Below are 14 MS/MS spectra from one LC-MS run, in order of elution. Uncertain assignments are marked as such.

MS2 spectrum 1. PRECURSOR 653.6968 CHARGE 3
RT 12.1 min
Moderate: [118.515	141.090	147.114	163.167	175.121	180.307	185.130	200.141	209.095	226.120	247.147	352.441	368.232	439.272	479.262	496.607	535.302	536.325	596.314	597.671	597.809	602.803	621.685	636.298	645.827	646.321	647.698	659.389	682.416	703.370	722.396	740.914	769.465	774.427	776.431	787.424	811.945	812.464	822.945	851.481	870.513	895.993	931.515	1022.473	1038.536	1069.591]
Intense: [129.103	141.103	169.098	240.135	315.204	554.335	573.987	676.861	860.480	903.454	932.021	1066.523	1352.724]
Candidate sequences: {"PAAPAAKPADAQTSKPAAPAK": "confident"}
Modified residues: none; From protein: Peptidoglycan-binding protein (C3Y92_17665, A0A4V0YR89); Order not fixed by the main ion series: P8-D10, A11-Q12, P16-A17, P19-A20
Assigned peaks: 240.14 -> b3+ | 169.10 -> b2+ | 860.48 -> y18++ | 1352.72 -> y14+ | 676.86 -> y14++ | 129.10 -> y1-H2O+ | 573.99 -> y18+++ | 315.20 -> y3+ | 141.10 -> a2+ | 554.34 -> y6+ | 932.02 -> y20++ isotope | 368.23 -> y4-H2O+ | 597.67 -> y19+++ | 895.99 -> y19++ | 740.91 -> y15++ | 931.52 -> y20++ | 200.14 -> y2-H2O+ | 147.11 -> y1+ | 811.95 -> y17++ | 870.51 -> y9+ | 647.70 -> prec-H2O+++ | 769.47 -> y8+ | 479.26 -> b6+ | 535.30 -> y11++ | 776.43 -> y16++ | 822.95 -> b18++ | 536.33 -> int PAAKPA | 682.42 -> y7+ | 703.37 -> b15++ | 787.42 -> b17++ | 851.48 -> y18-H2O++ | 1069.59 -> y11+

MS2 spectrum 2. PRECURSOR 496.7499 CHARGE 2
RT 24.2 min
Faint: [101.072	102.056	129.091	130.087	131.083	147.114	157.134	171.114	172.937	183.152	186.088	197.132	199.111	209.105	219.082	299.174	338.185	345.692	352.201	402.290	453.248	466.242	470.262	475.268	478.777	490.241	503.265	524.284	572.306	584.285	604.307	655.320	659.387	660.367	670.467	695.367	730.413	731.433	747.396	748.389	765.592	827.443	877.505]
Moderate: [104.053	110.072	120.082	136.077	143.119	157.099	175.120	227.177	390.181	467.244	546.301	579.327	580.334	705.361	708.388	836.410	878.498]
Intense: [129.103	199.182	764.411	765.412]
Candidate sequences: {"GVMTTIHAY": "likely"}
Assigned peaks: 129.10 -> a2+ | 104.05 -> M immonium | 110.07 -> H immonium | 705.36 -> y6+ | 390.18 -> y3+ | 136.08 -> Y immonium | 157.10 -> b2+ | 836.41 -> y7+ | 503.27 -> y4+ | 453.25 -> int TTIH | 352.20 -> int TIH | 604.31 -> y5+ | 490.24 -> b5+

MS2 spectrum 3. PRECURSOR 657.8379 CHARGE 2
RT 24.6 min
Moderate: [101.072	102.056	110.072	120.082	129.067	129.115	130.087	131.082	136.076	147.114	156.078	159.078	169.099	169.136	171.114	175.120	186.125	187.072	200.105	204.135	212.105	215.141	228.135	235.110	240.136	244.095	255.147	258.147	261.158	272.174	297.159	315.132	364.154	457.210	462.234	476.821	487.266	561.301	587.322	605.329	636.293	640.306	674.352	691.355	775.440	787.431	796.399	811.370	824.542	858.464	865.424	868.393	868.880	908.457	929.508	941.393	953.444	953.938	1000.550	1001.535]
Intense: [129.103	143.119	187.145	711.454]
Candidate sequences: {"DAGAAAAIQNLDGK": "confident"}
Modified residues: none; From protein: RNA-binding protein (C3Y92_15630, A0A4V0YR51); Order not fixed by the main ion series: D1-A2, Q9-D12
Assigned peaks: 129.10 -> y1-H2O+ | 244.10 -> b3+ | 159.08 -> a2+ | 929.51 -> y9+ | 147.11 -> y1+ | 101.07 -> Q immonium | 204.14 -> y2+ | 1000.55 -> y10+ | 315.13 -> b4+ | 674.35 -> y6+ | 865.42 -> b10-H2O+ | 787.43 -> y7+ | 186.13 -> y2-H2O+ | 457.21 -> b6+ | 130.09 -> y1-NH3+ | 187.07 -> b2+

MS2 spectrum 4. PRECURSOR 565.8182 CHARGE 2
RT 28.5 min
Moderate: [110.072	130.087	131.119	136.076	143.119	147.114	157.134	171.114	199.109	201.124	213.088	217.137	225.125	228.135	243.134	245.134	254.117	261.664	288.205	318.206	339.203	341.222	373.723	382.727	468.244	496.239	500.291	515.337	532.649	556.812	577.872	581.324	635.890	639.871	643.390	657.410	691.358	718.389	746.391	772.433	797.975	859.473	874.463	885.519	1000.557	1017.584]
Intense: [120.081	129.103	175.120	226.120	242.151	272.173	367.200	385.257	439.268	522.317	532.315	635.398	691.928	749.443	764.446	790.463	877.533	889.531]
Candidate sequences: {"D[-18.0106]GVLELHLPR": "probable"}
Modified residues: dehydration on D1; From protein: Molecular chaperone Hsp20 (C3Y92_04350, A0A4P6HHB9); Order not fixed by the main ion series: D1-V3
Assigned peaks: 635.40 -> y5+ | 522.32 -> y4+ | 764.45 -> y6+ | 272.17 -> y2+ | 385.26 -> y3+ | 226.12 -> a3+ | 439.27 -> y7++ | 367.20 -> b4+ | 175.12 -> y1+ | 877.53 -> y7+ | 496.24 -> b5+ | 243.13 -> int LE | 746.39 -> b7+ | 110.07 -> H immonium | 859.47 -> b8+ | 318.21 -> y5++ | 382.73 -> y6++ | 718.39 -> a7+ | 556.81 -> prec-H2O++ | 225.13 -> int LE-H2O | 373.72 -> y6-H2O++ | 254.12 -> b3+ | 339.20 -> a4+

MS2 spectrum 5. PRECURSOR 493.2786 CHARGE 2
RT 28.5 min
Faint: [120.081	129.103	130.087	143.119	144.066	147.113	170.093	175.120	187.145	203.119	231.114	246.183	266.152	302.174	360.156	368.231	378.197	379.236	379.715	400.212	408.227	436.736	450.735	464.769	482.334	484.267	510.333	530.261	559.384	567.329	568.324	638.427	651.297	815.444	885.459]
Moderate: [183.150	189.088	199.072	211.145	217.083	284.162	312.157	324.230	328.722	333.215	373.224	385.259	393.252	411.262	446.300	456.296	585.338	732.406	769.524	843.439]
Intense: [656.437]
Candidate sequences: {"GLT[-18.0106]FEAPLR": "probable"}
Modified residues: dehydration on T3; From protein: DNA-directed RNA polymerase subunit beta (rpoB, A0A4P6HLU9); Order not fixed by the main ion series: P7-L8
Assigned peaks: 585.34 -> y5+ | 456.30 -> y4+ | 385.26 -> y3+ | 732.41 -> y6+ | 175.12 -> y1+ | 120.08 -> F immonium | 143.12 -> a2+ | 567.33 -> y5-H2O+ | 408.23 -> y7++ | 464.77 -> y8++ | 368.23 -> y3-NH3+ | 815.44 -> y7+ | 530.26 -> b5+ | 484.27 -> prec-H2O++

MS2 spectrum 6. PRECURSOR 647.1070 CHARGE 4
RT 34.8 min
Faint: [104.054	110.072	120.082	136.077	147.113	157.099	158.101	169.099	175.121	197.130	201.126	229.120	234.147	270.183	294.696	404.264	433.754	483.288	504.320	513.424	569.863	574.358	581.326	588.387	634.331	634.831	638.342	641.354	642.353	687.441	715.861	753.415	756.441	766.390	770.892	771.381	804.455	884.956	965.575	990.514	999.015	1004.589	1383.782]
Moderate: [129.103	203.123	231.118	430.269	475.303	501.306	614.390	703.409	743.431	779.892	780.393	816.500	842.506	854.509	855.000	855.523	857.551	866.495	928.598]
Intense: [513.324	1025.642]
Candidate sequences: {"EGLARDEFVLHYQPILDLATKR picked at isotope +1": "probable"}
Modified residues: none; From protein: Two-component system response regulator (C3Y92_00655, A0A4P6HFV8); Order not fixed by the main ion series: E1-H11, P14-I15, T20-K21
Assigned peaks: 780.39 -> b13++ isotope | 779.89 -> b13++ | 703.41 -> y6+ | 816.50 -> y7+ | 475.30 -> y4+ | 588.39 -> y5+ | 884.96 -> b15++ | 771.38 -> b13-NH3++ | 294.70 -> y5++ | 136.08 -> Y immonium | 999.02 -> b17++ | 770.89 -> b13-H2O++ | 110.07 -> H immonium | 404.26 -> y3+ | 642.35 -> prec-H2O++++ | 634.83 -> b11++ isotope | 715.86 -> b12++ | 120.08 -> F immonium | 990.51 -> b17-NH3++ | 634.33 -> b11++ | 175.12 -> y1+

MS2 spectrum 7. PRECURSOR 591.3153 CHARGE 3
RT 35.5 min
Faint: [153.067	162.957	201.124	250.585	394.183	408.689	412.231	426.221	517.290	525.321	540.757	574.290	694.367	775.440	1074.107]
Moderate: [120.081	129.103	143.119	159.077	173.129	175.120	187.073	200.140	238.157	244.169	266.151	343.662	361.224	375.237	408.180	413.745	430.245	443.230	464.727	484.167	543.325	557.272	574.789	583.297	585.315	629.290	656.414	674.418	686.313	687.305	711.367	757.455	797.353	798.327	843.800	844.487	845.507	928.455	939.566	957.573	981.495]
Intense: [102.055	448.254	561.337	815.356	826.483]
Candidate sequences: {"DAKQNEELST[-18.0106]LLSSVR": "likely", "DAKQNEELSTLLS[-18.0106]SVR": "unlikely"}
Assigned peaks (best match): 826.48 -> y8-H2O+ | 448.25 -> y4+ | 561.34 -> y5+ | 815.36 -> b7+ | 102.06 -> E immonium | 543.33 -> y5-H2O+ | 686.31 -> b6+ | 175.12 -> y1+ | 844.49 -> y8+ | 159.08 -> a2+ | 757.46 -> y7+ | 939.57 -> y9-H2O+ | 430.25 -> y4-H2O+ | 413.75 -> y8-H2O++ | 343.66 -> b6++ | 798.33 -> b7-NH3+ | 674.42 -> y6+ | 200.14 -> int AK | 187.07 -> b2+ | 408.18 -> b7++ | 656.41 -> y6-H2O+ | 173.13 -> int LS-CO | 957.57 -> y9+ | 443.23 -> b4+ | 557.27 -> b5+ | 797.35 -> b7-H2O+ | 928.46 -> b8+ | 361.22 -> y3+ | 464.73 -> b8++ | 585.32 -> prec-H2O+++ | 540.76 -> b10-H2O++ | 201.12 -> int LS

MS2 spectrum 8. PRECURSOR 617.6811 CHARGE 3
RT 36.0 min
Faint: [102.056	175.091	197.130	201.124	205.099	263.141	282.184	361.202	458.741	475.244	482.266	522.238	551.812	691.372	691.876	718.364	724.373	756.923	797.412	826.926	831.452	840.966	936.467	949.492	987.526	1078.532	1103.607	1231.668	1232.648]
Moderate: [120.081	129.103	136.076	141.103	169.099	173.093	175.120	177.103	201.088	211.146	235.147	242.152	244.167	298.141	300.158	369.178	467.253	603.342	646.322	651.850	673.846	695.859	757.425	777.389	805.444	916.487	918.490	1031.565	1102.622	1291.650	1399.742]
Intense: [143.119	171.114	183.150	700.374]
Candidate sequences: {"GLAPIPAEALSLN[+0.9840]KNWR": "confident"}
Modified residues: deamidation on N13; From protein: Transaldolase (C3Y92_19340, A0A4P6HR27); Order not fixed by the main ion series: G1-L2, A7-E8
Assigned peaks: 700.37 -> y12++ | 171.11 -> b2+ | 143.12 -> a2+ | 183.15 -> int PI-CO | 918.49 -> y7+ | 169.10 -> int AP | 201.09 -> int AE | 211.15 -> int PI | 1399.74 -> y12+ | 805.44 -> y14++ | 298.14 -> int PAE | 141.10 -> int AP-CO | 1031.57 -> y8+ | 242.15 -> b3+ | 369.18 -> int PAEA | 651.85 -> y11++ | 173.09 -> int AE-CO | 603.34 -> y4+ | 175.12 -> y1+ | 757.43 -> y13++ isotope | 1102.62 -> y9+ | 1231.67 -> b13-NH3+ | 691.88 -> y12-H2O++ isotope | 361.20 -> y2+ | 718.36 -> y5+ | 756.92 -> y13++ | 551.81 -> y9++ | 691.37 -> y12-H2O++ | 840.97 -> y15++ | 482.27 -> int PAEAL | 475.24 -> y3+ | 201.12 -> int LS | 282.18 -> int LAP | 102.06 -> E immonium | 831.45 -> y6+

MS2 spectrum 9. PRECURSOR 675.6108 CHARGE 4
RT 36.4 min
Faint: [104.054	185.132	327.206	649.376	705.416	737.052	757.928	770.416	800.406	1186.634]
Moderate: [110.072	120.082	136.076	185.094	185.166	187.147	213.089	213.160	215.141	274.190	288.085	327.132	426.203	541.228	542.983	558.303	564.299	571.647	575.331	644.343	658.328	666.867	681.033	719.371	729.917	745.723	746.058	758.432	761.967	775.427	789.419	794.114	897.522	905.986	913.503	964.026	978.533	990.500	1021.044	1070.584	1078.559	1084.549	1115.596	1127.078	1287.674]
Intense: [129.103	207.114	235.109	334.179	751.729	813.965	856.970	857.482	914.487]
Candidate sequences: {"SFVLPDNVDPTKVTASMKD[-18.0106]GVLEVR": "possible", "SFVLPDNVDPTKVTASMKDGVLE[-18.0106]VR": "unlikely", "SFVLPDNVDPTKVTAS[-18.0106]MKDGVLEVR": "unlikely"}
From protein: Hsp20/alpha crystallin family protein (C3Y92_06050, A0A4P6HJQ2)
Assigned peaks (best match): 751.73 -> y21+++ | 235.11 -> b2+ | 207.11 -> a2+ | 334.18 -> b3+ | 856.97 -> y16++ | 914.49 -> y17++ | 789.42 -> y22+++ | 541.23 -> int PDNVD | 185.17 -> int VL-CO | 1078.56 -> y20++ | 274.19 -> y2+ | 120.08 -> F immonium | 1021.04 -> y19++ | 327.13 -> int PDN | 1287.67 -> y12+ | 681.03 -> y19+++ | 1127.08 -> y21++ | 719.37 -> y20+++ | 644.34 -> y12++ | 897.52 -> y8+ | 213.09 -> int PD | 213.16 -> int VL | 964.03 -> y18++ | 758.43 -> y14++ isotope | 1115.60 -> y10+ | 185.09 -> int PD-CO | 558.30 -> y10++ | 571.65 -> y16+++ | 905.99 -> y17-NH3++ | 1084.55 -> b10+ | 426.20 -> int PDNV | 104.05 -> M immonium | 757.93 -> y14++ | 1186.63 -> y11+ | 327.21 -> int PTK

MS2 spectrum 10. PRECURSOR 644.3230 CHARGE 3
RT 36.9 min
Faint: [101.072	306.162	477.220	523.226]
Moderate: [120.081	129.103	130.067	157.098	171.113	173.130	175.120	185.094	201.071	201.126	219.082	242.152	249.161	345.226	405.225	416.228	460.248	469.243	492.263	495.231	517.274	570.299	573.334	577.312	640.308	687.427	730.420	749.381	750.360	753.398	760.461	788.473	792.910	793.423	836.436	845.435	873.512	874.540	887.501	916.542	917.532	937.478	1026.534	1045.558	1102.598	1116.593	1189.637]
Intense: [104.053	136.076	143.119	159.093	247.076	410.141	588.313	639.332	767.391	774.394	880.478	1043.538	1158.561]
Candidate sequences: {"PSNNNLLTTMAWATPSGR": "confident"}
Modified residues: none; From protein: Glycerol kinase (glpK, A0A4P6I2I3); Order not fixed by the main ion series: P1-S2, N3-L6, T8-M10, P15-G17
Assigned peaks: 159.09 -> W immonium | 104.05 -> M immonium | 588.31 -> y6+ | 774.39 -> y7+ | 517.27 -> y5+ | 416.23 -> y4+ | 845.44 -> y8+ | 175.12 -> y1+ | 640.31 -> b6+ | 937.48 -> b9-H2O+ | 185.09 -> b2+ | 157.10 -> a2+ | 570.30 -> y6-H2O+ | 836.44 -> b8-H2O+ | 753.40 -> b7+

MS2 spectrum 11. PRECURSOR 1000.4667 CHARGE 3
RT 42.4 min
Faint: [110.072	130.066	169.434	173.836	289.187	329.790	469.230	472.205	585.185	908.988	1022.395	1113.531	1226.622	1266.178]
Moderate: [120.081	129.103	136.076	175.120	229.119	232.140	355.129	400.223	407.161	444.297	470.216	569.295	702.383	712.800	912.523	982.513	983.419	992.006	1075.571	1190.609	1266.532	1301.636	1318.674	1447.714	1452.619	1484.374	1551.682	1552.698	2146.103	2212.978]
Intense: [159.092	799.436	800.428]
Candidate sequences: {"GYMYPHAYPDAWVEQDYLPEELVGR picked at isotope +1": "confident"}
Modified residues: none; From protein: Replication-associated recombination protein A (C3Y92_08330, A0A4P6HJG1); Order not fixed by the main ion series: G1-Y8, P9-A11, L22-V23
Assigned peaks: 799.44 -> y7+ | 159.09 -> W immonium | 912.52 -> y8+ | 1266.53 -> b11+ | 1190.61 -> y10+ | 1075.57 -> y9+ | 1452.62 -> b12+ | 1447.71 -> y12+ | 136.08 -> Y immonium | 983.42 -> b8+ | 1552.70 -> b13+ isotope | 1318.67 -> y11+ | 400.22 -> y7++ | 1551.68 -> b13+ | 232.14 -> y2+ | 444.30 -> y4+ | 1301.64 -> y11-NH3+ | 175.12 -> y1+ | 702.38 -> y6+ | 407.16 -> int QDY | 229.12 -> int VE | 469.23 -> int LPEE | 472.21 -> int VEQD | 110.07 -> H immonium

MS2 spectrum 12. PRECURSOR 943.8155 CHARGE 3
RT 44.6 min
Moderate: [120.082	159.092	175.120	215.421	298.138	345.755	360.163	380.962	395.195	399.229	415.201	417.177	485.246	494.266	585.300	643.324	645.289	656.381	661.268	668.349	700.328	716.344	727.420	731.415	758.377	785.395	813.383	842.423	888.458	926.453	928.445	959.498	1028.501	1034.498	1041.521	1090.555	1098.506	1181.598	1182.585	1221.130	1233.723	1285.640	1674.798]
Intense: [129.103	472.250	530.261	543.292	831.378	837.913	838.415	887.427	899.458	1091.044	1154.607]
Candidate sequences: {"DAAAKDDAGLLIPPEAVFFPADAGDVSR picked at isotope +1": "probable"}
Modified residues: none; From protein: FAD/FMN-containing dehydrogenase (C3Y92_06635, A0A4P6HIN6); Order not fixed by the main ion series: D1-L10, P13-F18, P20-A21, D22-S27
Assigned peaks: 838.42 -> y16++ isotope | 837.91 -> y16++ | 887.43 -> y9+ | 1154.61 -> b12+ | 1034.50 -> y10+ | 494.27 -> int PPEAV | 120.08 -> F immonium | 1041.52 -> b11+ | 395.20 -> int PPEA | 928.45 -> b10+ | 360.16 -> y7++ | 1674.80 -> y16+ | 175.12 -> y1+

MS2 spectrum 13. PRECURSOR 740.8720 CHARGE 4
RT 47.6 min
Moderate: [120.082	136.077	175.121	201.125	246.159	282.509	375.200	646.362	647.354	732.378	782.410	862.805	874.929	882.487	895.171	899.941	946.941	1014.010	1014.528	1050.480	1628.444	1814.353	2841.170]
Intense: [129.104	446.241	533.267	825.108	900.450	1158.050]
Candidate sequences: {"EKLGAASNELAQMVHFALDSSN[+0.9840]LSAEAR": "likely"}
Assigned peaks: 533.27 -> y5+ | 900.45 -> b9+ | 446.24 -> y4+ | 1158.05 -> b22++ | 246.16 -> y2+ | 1050.48 -> y10+ | 375.20 -> y3+ | 646.36 -> y6+ | 874.93 -> y16++ | 175.12 -> y1+ | 201.13 -> int LS | 120.08 -> F immonium

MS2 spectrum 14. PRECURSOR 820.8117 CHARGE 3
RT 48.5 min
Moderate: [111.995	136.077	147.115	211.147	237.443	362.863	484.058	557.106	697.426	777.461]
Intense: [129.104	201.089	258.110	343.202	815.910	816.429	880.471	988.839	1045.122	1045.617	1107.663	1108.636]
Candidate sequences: {"AEGLPLVNLAQFVPHSTQLLIAK picked at isotope +1": "possible"}
Assigned peaks: 258.11 -> b3+ | 1107.66 -> y10+ | 1045.62 -> y19++ isotope | 343.20 -> int TQL | 129.10 -> y1-H2O+ | 1045.12 -> y19++ | 201.09 -> b2+ | 147.12 -> y1+

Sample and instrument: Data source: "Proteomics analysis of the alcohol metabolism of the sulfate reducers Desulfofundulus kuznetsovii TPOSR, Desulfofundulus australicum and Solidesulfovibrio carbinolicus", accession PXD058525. Recorded for this sample: material: cells; genotype: wild type; treatment: electron donor: methanol; dose: 20 mM; medium: sulfate basal medium with cobalt and vitamin B12; time: mid-exponential phase. Proteins were cut into peptides with trypsin. Which instrument and fragmentation? Orbitrap Exploris 480 and HCD.